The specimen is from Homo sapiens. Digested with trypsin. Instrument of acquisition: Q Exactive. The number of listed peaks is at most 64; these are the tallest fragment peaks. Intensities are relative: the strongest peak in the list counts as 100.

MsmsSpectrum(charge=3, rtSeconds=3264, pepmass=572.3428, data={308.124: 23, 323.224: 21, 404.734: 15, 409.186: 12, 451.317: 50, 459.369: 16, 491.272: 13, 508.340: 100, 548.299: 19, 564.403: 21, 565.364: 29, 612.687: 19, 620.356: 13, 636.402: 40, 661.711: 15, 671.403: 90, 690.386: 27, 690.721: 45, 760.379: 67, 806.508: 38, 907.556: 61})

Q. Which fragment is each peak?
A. 451.317 y1+ +K(tmtpro) | 508.340 y2+ +G | 671.403 y3+ +Y | 404.734 y4++ +H | 565.364 b2+ +(tmtpro)-FL | 636.402 b3+ +A | 806.508 b5+ +LG | 907.556 b6+ +T

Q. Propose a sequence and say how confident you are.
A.
* (tmtpro)-FLALGTHYGK(tmtpro) [99%]

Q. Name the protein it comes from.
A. Vacuolar protein sorting-associated protein 41 homolog (VPS41, P49754), residues 57 to 66.